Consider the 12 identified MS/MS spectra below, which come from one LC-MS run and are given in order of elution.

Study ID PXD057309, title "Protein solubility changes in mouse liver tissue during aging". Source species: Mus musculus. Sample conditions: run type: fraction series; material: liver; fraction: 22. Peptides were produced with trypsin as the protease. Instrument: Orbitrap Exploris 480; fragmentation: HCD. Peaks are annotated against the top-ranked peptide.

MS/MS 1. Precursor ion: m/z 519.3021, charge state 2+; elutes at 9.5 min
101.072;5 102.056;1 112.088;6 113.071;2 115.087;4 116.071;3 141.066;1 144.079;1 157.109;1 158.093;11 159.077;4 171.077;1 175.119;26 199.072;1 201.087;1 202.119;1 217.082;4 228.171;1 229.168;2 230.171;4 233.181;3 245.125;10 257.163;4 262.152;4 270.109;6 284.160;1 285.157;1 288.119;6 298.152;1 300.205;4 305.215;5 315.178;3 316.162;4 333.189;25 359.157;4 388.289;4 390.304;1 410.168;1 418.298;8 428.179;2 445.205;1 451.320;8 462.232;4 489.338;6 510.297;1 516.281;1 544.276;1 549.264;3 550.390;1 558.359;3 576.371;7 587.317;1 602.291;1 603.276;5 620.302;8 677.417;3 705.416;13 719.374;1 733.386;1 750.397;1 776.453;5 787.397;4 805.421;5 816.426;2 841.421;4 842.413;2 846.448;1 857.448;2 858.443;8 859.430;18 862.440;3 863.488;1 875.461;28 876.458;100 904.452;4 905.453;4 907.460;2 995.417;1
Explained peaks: 175.119 is y1 +R | 262.152 is y2 +S | 333.189 is y3 +A | 462.232 is y4 +E | 549.264 is y5 +S | 620.302 is y6 +A | 418.298 is b1 +[+304.2071]-I | 489.338 is b2 +A | 576.371 is b3 +S | 705.416 is b4 +E | 776.453 is b5 +A | 863.488 is b6 +S | 157.109 is y1-H2O | 158.093 is y1-NH3 | 245.125 is y2-NH3 | 315.178 is y3-H2O | 316.162 is y3-NH3 | 445.205 is y4-NH3 | 602.291 is y6-H2O | 603.276 is y6-NH3 | 558.359 is b3-H2O | 390.304 is a1 | 677.417 is a4 | 510.297 is p-H2O^2 | 270.109 is internal ASE-H2O | 288.119 is internal ASE | 359.157 is internal ASEA | 102.056 is immonium E | 112.088 is immonium R-NH3 | 305.215 is tag ion
Peptide candidates:
  [+304.2071]-IASEASR	firm, 99%
Calculated mass: 1036.5838 Da | Stretches of unproven order: none

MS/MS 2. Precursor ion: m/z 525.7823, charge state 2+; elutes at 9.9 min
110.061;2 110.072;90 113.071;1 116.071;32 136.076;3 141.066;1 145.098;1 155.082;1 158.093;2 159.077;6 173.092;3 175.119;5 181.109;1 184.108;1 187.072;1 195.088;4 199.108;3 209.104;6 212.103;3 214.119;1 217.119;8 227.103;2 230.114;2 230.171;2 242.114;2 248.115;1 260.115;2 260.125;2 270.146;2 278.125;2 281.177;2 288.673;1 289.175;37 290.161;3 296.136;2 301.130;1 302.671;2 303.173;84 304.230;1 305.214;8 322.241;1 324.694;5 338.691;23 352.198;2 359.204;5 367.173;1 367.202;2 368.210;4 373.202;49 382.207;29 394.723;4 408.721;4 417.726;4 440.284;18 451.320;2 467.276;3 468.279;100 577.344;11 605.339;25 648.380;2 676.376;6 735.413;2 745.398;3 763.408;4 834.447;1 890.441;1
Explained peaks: 116.071 is y1 +P | 217.119 is y2 +T | 468.279 is b1 +[+304.2071]-Y | 605.339 is b2 +H | 676.376 is b3 +A | 763.408 is b4 +S | 382.207 is b4^2 | 834.447 is b5 +A | 417.726 is b5^2 | 199.108 is y2-H2O | 270.146 is y3-H2O | 745.398 is b4-H2O | 373.202 is b4-H2O^2 | 408.721 is b5-H2O^2 | 440.284 is a1 | 577.344 is a2 | 648.380 is a3 | 735.413 is a4 | 141.066 is internal AS-H2O | 145.098 is internal AT-CO | 155.082 is internal AT-H2O | 159.077 is internal AS | 173.092 is internal AT | 181.109 is internal HA-CO | 209.104 is internal HA | 212.103 is internal ASA-H2O | 230.114 is internal ASA | 242.114 is internal SAT-H2O | 260.125 is internal SAT | 278.125 is internal HAS-H2O | 296.136 is internal HAS | 367.173 is internal HASA | 110.072 is immonium H | 136.076 is immonium Y | 305.214 is tag ion
Peptide candidates:
  [+304.2071]-YHASATP	firm, 98%
Calculated mass: 1049.5466 Da | Stretches of unproven order: none

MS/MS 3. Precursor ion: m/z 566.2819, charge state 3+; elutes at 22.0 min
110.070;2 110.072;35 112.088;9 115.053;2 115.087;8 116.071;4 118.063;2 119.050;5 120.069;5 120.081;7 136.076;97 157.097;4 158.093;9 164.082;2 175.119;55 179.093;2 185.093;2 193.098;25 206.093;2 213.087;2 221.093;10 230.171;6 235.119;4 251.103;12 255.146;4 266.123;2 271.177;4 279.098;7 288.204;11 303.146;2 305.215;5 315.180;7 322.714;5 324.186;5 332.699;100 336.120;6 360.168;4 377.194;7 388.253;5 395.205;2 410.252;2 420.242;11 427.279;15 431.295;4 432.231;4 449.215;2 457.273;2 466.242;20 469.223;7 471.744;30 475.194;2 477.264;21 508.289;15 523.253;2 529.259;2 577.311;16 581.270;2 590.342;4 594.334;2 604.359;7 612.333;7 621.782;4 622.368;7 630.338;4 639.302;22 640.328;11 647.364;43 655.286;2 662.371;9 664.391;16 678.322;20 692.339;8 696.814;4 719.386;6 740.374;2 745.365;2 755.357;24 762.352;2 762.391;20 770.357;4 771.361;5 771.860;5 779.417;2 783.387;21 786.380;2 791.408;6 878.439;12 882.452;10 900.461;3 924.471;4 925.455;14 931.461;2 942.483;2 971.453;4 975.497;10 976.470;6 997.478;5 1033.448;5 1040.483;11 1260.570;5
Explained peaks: 175.119 is y1 +R | 288.204 is y2 +L | 664.391 is y5 +GYR | 332.699 is y5^2 | 779.417 is y6 +D | 942.483 is y7 +Y | 471.744 is y7^2 | 529.259 is y8^2 +D | 639.302 is y10^2 +GY | 420.242 is b1 +[+304.2071]-D | 477.264 is b2 +G | 640.328 is b3 +Y | 755.357 is b4 +D | 1033.448 is b6 +YD | 158.093 is y1-NH3 | 271.177 is y2-NH3 | 427.279 is y3-NH3 | 590.342 is y4-NH3 | 647.364 is y5-NH3 | 324.186 is y5-NH3^2 | 762.391 is y6-NH3 | 924.471 is y7-H2O | 925.455 is y7-NH3 | 1040.483 is y8-NH3 | 1260.570 is y10-NH3 | 696.814 is b9-NH3^2 | 612.333 is a3 | 193.098 is internal GY-CO | 221.093 is internal GY | 251.103 is internal YD-CO | 279.098 is internal YD | 336.120 is internal GYD | 377.194 is internal GYR | 112.088 is immonium R-NH3 | 136.076 is immonium Y | 305.215 is tag ion
Peptide candidates:
  [+304.2071]-DGYDYDGYRLR	firm, 99%
Calculated mass: 1695.8177 Da | Stretches of unproven order: G7-R9

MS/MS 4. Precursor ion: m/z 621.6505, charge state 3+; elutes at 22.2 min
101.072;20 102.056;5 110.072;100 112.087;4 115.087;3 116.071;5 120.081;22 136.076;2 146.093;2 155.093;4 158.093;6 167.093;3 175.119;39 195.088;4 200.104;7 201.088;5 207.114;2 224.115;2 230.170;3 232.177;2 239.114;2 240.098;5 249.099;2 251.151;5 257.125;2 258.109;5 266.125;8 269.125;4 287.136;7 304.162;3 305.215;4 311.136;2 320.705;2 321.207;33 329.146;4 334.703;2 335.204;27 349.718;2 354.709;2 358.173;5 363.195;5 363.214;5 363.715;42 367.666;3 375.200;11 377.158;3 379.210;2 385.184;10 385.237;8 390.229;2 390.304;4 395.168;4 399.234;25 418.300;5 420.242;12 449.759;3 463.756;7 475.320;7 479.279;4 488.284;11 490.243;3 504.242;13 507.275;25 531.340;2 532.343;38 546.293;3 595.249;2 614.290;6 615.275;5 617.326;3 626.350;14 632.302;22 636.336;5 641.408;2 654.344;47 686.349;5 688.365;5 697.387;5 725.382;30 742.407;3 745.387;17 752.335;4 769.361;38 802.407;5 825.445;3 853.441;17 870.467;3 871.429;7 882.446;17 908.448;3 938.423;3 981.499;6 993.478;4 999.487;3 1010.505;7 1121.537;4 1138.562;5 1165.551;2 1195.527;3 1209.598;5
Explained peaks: 175.119 is y1 +R | 304.162 is y2 +E | 375.200 is y3 +A | 504.242 is y4 +E | 632.302 is y5 +Q | 769.361 is y6 +H | 385.184 is y6^2 | 882.446 is y7 +L | 1010.505 is y8 +Q | 1138.562 is y9 +Q | 1209.598 is y10 +A | 420.242 is b1 +[+304.2071]-D | 507.275 is b2 +S | 654.344 is b3 +F | 725.382 is b4 +A | 853.441 is b5 +Q | 981.499 is b6 +Q | 158.093 is y1-NH3 | 287.136 is y2-NH3 | 358.173 is y3-NH3 | 614.290 is y5-H2O | 615.275 is y5-NH3 | 752.335 is y6-NH3 | 993.478 is y8-NH3 | 1121.537 is y9-NH3 | 636.336 is b3-H2O | 479.279 is a2 | 626.350 is a3 | 697.387 is a4 | 825.445 is a5 | 200.104 is internal AQ | 201.088 is internal EA | 240.098 is internal QE-H2O | 251.151 is internal LH | 257.125 is internal QQ | 258.109 is internal QE | 266.125 is internal HQ | 311.136 is internal QEA-H2O | 329.146 is internal QEA | 377.158 is internal HQE-H2O | 379.210 is internal QLH | 395.168 is internal HQE | 101.072 is immonium Q | 102.056 is immonium E | 110.072 is immonium H | 112.087 is immonium R-NH3 | 120.081 is immonium F | 305.215 is tag ion
Peptide candidates:
  [+304.2071]-DSFAQQLHQEAER	firm, 99%
Calculated mass: 1861.9243 Da | Stretches of unproven order: none

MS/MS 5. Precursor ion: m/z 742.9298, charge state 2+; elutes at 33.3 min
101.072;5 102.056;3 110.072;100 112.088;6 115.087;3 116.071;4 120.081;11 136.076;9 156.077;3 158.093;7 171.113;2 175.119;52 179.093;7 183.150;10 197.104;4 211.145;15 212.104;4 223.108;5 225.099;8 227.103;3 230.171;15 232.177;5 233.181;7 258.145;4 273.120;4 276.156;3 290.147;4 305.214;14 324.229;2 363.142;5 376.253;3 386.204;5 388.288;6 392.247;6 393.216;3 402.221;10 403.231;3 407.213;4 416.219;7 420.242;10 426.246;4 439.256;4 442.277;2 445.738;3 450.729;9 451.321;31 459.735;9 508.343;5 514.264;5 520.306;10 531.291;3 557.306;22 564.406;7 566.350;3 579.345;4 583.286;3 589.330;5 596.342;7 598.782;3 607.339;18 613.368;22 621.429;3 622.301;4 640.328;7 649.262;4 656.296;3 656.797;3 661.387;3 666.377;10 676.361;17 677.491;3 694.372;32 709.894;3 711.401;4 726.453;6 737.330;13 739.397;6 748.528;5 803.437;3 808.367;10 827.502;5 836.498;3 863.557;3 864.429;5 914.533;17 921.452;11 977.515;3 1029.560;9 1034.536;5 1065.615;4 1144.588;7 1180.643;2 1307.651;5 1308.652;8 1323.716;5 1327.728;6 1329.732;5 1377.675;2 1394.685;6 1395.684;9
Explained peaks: 451.321 is y1 +K[+304.2071] | 564.406 is y2 +L | 677.491 is y3 +L | 748.528 is y4 +A | 863.557 is y5 +D | 1065.615 is y7 +SD | 420.242 is b1 +[+304.2071]-D | 622.301 is b3 +SD | 737.330 is b4 +D | 808.367 is b5 +A | 921.452 is b6 +L | 1034.536 is b7 +L | 392.247 is a1 | 305.214 is tag ion
Peptide candidates:
  [+304.2071]-DSDDALLK[+304.2071]	good, 90%
Calculated mass: 1483.8379 Da | Stretches of unproven order: S2-D3
Likely also present: [+304.2071]-SQSSHSYDDSTLPLIDR (3+, m/z 742.38): 175.119 is y1 | 290.147 is y2 | 403.231 is y3 | 520.306 is b2 | 607.339 is b3 | 613.368 is y5 | 694.372 is b4 | 726.453 is y6 | 827.502 is y7 | 914.533 is y8 | 1029.560 is y9 | 1144.588 is y10 | 1307.651 is y11 | 1394.685 is y12

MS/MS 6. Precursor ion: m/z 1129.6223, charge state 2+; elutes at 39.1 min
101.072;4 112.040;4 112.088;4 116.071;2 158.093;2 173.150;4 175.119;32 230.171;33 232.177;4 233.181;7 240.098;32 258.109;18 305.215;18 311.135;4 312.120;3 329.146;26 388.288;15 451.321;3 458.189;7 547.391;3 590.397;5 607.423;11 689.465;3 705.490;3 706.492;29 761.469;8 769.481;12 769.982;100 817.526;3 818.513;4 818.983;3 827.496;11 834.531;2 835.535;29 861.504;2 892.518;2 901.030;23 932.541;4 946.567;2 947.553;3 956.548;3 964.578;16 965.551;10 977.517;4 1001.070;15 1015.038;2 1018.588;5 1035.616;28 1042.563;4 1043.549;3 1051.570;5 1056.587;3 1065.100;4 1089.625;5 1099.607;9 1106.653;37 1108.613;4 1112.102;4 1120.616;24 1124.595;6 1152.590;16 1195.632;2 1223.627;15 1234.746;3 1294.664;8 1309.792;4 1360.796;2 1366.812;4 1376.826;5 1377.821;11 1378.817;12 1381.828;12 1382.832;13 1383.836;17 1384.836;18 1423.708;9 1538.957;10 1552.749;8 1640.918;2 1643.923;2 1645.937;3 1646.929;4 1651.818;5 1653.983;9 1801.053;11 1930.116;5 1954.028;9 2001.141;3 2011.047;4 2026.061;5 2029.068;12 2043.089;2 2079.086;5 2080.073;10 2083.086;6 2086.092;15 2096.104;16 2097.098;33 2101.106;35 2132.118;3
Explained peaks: 175.119 is y1 +R | 607.423 is y2 +K[+304.2071] | 706.492 is y3 +V | 835.535 is y4 +E | 964.578 is y5 +E | 1035.616 is y6 +A | 1106.653 is y7 +A | 1538.957 is y8 +K[+304.2071] | 769.982 is y8^2 | 1653.983 is y9 +D | 827.496 is y9^2 | 1801.053 is y10 +F | 901.030 is y10^2 | 965.551 is y11^2 +E | 2001.141 is y12 +A | 1001.070 is y12^2 | 1065.100 is y13^2 +Q | 258.109 is b2 +[+42.0106]-SQ | 329.146 is b3 +A | 458.189 is b4 +E | 1152.590 is b7 +FDK[+304.2071] | 1223.627 is b8 +A | 1294.664 is b9 +A | 1423.708 is b10 +E | 1552.749 is b11 +E | 1651.818 is b12 +V | 1042.563 is b13^2 +K[+304.2071] | 158.093 is y1-NH3 | 590.397 is y2-NH3 | 689.465 is y3-NH3 | 817.526 is y4-H2O | 818.513 is y4-NH3 | 946.567 is y5-H2O | 947.553 is y5-NH3 | 1018.588 is y6-NH3 | 1089.625 is y7-NH3 | 761.469 is y8-NH3^2 | 818.983 is y9-NH3^2 | 892.518 is y10-NH3^2 | 956.548 is y11-H2O^2 | 1056.587 is y13-NH3^2 | 240.098 is b2-H2O | 311.135 is b3-H2O | 312.120 is b3-NH3 | 1124.595 is a7 | 1195.632 is a8 | 1120.616 is p-H2O^2 | 101.072 is immonium Q | 112.088 is immonium R-NH3 | 305.215 is tag ion
Peptide candidates:
  [+42.0106]-SQAEFDK[+304.2071]AAEEVK[+304.2071]R	firm, 99%
Calculated mass: 2257.2200 Da | Stretches of unproven order: none

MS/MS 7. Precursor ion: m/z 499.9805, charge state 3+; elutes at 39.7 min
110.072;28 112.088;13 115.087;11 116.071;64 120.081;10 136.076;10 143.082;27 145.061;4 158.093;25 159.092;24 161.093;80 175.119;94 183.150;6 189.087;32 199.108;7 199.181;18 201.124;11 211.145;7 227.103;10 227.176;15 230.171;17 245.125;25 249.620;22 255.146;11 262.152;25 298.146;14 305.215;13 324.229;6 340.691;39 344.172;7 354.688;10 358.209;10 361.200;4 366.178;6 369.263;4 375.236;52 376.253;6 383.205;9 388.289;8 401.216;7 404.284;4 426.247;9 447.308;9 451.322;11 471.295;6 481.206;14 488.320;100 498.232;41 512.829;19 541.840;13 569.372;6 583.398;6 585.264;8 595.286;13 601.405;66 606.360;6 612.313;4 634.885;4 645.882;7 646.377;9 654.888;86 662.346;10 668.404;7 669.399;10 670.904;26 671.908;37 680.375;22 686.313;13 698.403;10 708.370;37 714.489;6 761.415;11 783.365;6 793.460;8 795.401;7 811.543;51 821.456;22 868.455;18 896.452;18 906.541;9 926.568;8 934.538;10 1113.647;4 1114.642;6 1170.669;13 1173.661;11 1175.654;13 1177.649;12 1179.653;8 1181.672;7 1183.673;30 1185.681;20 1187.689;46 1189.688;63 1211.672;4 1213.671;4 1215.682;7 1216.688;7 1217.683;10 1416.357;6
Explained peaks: 175.119 is y1 +R | 361.200 is y2 +W | 662.346 is y5 +GML | 761.415 is y6 +V | 369.263 is b1^2 +[+304.2071]-K[+304.2071] | 447.308 is b3^2 +VG | 512.829 is b4^2 +M | 569.372 is b5^2 +L | 158.093 is y1-NH3 | 344.172 is y2-NH3 | 112.088 is immonium R-NH3 | 159.092 is immonium W | 305.215 is tag ion
Peptide candidates:
  [+304.2071]-K[+304.2071]VGMLWR	good, 90%
Calculated mass: 1496.9147 Da | Stretches of unproven order: none

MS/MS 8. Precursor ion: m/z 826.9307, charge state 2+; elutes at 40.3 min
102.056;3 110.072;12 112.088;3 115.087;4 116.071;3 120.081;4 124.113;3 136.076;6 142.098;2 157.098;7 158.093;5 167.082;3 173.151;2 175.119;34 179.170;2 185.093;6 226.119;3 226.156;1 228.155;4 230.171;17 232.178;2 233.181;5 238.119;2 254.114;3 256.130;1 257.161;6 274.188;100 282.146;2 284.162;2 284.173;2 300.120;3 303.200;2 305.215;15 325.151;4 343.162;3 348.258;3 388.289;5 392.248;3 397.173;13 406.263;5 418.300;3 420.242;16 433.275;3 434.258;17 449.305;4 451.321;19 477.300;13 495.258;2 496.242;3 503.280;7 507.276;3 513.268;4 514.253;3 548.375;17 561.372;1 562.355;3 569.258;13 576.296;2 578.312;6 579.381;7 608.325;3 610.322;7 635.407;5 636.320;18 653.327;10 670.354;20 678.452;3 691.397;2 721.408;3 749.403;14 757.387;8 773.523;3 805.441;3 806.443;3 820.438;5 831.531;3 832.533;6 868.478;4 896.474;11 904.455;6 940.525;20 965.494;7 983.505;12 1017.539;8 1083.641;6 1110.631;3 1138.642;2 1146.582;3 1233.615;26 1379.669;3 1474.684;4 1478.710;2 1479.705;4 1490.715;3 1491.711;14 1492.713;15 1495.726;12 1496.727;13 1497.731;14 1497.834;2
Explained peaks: 175.119 is y1 +R | 274.188 is y2 +V | 670.354 is y6 | 757.387 is y7 +S | 904.455 is y8 +F | 1017.539 is y9 +L | 1146.582 is y10 +E | 1233.615 is y11 +S | 420.242 is b1 +[+304.2071]-D | 507.276 is b2 +S | 636.320 is b3 +E | 749.403 is b4 +L | 896.474 is b5 +F | 983.505 is b6 +S | 1379.669 is b10 | 158.093 is y1-NH3 | 257.161 is y2-NH3 | 653.327 is y6-NH3 | 965.494 is b6-H2O | 392.248 is a1 | 608.325 is a3 | 721.408 is a4 | 868.478 is a5 | 157.098 is internal SP-CO | 167.082 is internal SP-H2O | 185.093 is internal SP | 282.146 is internal SPP | 300.120 is internal PSD | 397.173 is internal PPSD | 496.242 is internal PPSDV | 102.056 is immonium E | 112.088 is immonium R-NH3 | 120.081 is immonium F | 305.215 is tag ion
Peptide candidates:
  [+304.2071]-DSELFSPPSDVR	firm, 99%
Calculated mass: 1651.8378 Da | Stretches of unproven order: P7-D10

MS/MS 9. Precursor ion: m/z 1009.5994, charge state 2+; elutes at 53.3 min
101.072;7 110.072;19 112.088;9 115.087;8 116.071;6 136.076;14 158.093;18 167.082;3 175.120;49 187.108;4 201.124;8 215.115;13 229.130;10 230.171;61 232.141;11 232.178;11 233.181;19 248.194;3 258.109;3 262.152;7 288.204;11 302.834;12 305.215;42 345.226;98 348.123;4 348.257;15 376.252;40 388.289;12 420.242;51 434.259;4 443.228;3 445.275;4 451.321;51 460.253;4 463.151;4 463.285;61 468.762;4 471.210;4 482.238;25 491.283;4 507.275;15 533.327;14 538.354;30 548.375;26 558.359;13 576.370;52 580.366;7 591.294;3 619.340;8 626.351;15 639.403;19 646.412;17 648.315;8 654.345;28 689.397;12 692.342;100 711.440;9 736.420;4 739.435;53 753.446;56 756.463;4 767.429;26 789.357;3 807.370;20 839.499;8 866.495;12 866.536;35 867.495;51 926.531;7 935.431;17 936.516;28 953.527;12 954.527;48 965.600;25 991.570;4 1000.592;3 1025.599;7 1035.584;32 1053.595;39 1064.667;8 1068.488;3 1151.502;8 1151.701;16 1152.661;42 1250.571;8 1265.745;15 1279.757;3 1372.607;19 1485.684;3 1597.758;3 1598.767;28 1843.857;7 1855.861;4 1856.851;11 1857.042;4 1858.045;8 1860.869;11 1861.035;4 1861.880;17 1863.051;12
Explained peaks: 451.321 is y1 +K[+304.2071] | 538.354 is y2 +S | 639.403 is y3 +T | 753.446 is y4 +N | 866.536 is y5 +I | 965.600 is y6 +V | 1064.667 is y7 +V | 1151.701 is y8 +S | 1279.757 is y9 +Q | 376.252 is b1 +[+304.2071]-A | 463.285 is b2 +S | 576.370 is b3 +I | 739.435 is b4 +Y | 867.495 is b5 +Q | 954.527 is b6 +S | 1053.595 is b7 +V | 1152.661 is b8 +V | 1265.745 is b9 +I | 736.420 is y4-NH3 | 445.275 is b2-H2O | 558.359 is b3-H2O | 936.516 is b6-H2O | 1035.584 is b7-H2O | 348.257 is a1 | 548.375 is a3 | 711.440 is a4 | 839.499 is a5 | 926.531 is a6 | 1025.599 is a7 | 1000.592 is p-H2O^2 | 187.108 is internal SV | 201.124 is internal SI | 101.072 is immonium Q | 136.076 is immonium Y | 305.215 is tag ion
Peptide candidates:
  [+304.2071]-ASIYQSVVINTSK[+304.2071]	firm, 99%
Calculated mass: 2017.1705 Da | Stretches of unproven order: none
Likely also present: [+304.2071]-DILPGEELSYDYSGR (2+, m/z 1009.51): 175.120 is y1 | 232.141 is y2 | 482.238 is y4 | 533.327 is b2 | 646.412 is b3 | 1372.607 is y12 | 1485.684 is y13 | 1598.767 is y14

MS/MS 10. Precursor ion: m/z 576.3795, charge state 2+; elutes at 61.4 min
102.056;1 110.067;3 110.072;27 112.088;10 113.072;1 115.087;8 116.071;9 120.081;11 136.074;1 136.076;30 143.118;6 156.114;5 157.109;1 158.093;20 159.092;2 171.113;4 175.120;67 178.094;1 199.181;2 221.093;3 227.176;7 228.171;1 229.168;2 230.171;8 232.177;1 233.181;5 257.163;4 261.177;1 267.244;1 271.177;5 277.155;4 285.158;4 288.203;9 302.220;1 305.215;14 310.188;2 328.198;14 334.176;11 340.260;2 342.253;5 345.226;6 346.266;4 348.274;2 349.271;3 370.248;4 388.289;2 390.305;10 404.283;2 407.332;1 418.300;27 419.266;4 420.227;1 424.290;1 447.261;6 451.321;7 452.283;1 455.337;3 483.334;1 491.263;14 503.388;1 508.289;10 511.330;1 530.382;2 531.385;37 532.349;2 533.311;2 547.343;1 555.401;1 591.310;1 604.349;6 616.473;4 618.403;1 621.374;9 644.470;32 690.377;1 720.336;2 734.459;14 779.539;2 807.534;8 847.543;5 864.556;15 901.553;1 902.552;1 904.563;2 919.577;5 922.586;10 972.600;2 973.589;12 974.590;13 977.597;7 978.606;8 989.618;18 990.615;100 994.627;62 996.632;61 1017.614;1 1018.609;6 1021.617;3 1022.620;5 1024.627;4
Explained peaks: 175.120 is y1 +R | 288.203 is y2 +L | 345.226 is y3 +G | 508.289 is y4 +Y | 621.374 is y5 +L | 734.459 is y6 +L | 418.300 is b1 +[+304.2071]-L | 531.385 is b2 +L | 644.470 is b3 +L | 807.534 is b4 +Y | 864.556 is b5 +G | 157.109 is y1-H2O | 158.093 is y1-NH3 | 271.177 is y2-NH3 | 328.198 is y3-NH3 | 491.263 is y4-NH3 | 604.349 is y5-NH3 | 390.305 is a1 | 503.388 is a2 | 616.473 is a3 | 779.539 is a4 | 334.176 is internal LYG | 447.261 is internal LLYG | 112.088 is immonium R-NH3 | 136.076 is immonium Y | 305.215 is tag ion
Peptide candidates:
  [+304.2071]-LLLYGLR	firm, 99%
Calculated mass: 1150.7399 Da | Stretches of unproven order: none

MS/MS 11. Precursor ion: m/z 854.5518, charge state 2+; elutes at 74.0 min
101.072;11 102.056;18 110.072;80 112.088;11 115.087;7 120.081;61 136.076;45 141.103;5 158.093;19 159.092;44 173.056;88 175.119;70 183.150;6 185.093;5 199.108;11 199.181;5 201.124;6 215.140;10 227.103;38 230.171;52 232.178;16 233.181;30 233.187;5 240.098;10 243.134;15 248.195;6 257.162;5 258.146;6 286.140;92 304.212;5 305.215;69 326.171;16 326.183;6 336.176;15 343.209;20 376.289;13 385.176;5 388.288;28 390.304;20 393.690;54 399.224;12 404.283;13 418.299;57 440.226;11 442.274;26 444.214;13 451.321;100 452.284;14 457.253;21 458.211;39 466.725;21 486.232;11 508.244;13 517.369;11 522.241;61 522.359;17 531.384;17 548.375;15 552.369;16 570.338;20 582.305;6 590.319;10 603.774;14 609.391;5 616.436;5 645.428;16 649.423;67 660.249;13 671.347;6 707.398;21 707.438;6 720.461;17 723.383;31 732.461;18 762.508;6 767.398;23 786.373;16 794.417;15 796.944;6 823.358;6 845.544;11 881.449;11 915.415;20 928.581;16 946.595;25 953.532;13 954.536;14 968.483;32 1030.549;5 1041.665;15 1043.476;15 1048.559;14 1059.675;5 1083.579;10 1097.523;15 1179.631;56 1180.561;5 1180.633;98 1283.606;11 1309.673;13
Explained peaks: 451.321 is y1 +K[+304.2071] | 552.369 is y2 +T | 649.423 is y3 +P | 762.508 is y4 +L | 418.299 is b1 +[+304.2071]-I | 531.384 is b2 +L | 645.428 is b3 +N | 732.461 is b4 +S | 845.544 is b5 +L | 946.595 is b6 +T | 1059.675 is b7 +L | 928.581 is b6-H2O | 1041.665 is b7-H2O | 390.304 is a1 | 305.215 is tag ion
Peptide candidates:
  [+304.2071]-ILNSLTLPTK[+304.2071]	firm, 99%
Calculated mass: 1707.0792 Da | Stretches of unproven order: none

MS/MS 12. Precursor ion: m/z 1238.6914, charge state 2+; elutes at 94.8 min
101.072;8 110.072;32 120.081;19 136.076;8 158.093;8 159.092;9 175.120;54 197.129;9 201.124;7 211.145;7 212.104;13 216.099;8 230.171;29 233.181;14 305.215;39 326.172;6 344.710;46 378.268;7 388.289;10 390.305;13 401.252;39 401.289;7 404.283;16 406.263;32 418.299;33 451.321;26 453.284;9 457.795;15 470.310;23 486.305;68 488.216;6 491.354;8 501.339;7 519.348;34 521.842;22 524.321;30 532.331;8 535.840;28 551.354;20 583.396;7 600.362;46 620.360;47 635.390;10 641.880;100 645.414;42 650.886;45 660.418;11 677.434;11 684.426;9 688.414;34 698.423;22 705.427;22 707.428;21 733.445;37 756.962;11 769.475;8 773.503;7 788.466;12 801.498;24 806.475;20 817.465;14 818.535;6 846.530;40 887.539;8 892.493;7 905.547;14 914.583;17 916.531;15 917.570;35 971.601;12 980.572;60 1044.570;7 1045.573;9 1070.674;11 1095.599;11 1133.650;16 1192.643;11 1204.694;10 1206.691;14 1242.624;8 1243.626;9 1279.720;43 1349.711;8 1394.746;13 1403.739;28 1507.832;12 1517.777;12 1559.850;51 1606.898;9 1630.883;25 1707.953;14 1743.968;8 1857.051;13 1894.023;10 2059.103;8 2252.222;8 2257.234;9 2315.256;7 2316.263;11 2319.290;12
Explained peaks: 175.120 is y1 +R | 470.310 is y4 +PVV | 583.396 is y5 +L | 769.475 is y6 +W | 1044.570 is y8 +QM[+15.9949] | 406.263 is b1 +[+304.2071]-T | 519.348 is b2 +L | 705.427 is b3 +W | 806.475 is b4 +T | 905.547 is b5 +V | 1133.650 is b7 +LD | 1204.694 is b8 +A | 158.093 is y1-NH3 | 453.284 is y4-NH3 | 980.572 is y8-CH4SO | 1095.599 is y9-CH4SO | 1279.720 is y11-CH4SO | 1394.746 is y12-CH4SO | 1507.832 is y13-CH4SO | 1606.898 is y14-CH4SO | 1707.953 is y15-CH4SO | 1894.023 is y16-CH4SO | 501.339 is b2-H2O | 788.466 is b4-H2O | 887.539 is b5-H2O | 378.268 is a1 | 491.354 is a2 | 677.434 is a3 | 1206.691 is p-CH4SO^2 | 101.072 is immonium Q | 159.092 is immonium W | 305.215 is tag ion
Peptide candidates:
  [+304.2071]-TLWTVLDAIDQM[+15.9949]WLPVVR	firm, 99%
Calculated mass: 2475.3520 Da | Stretches of unproven order: L6-D7, I9-D10, Q11-M12, P15-V17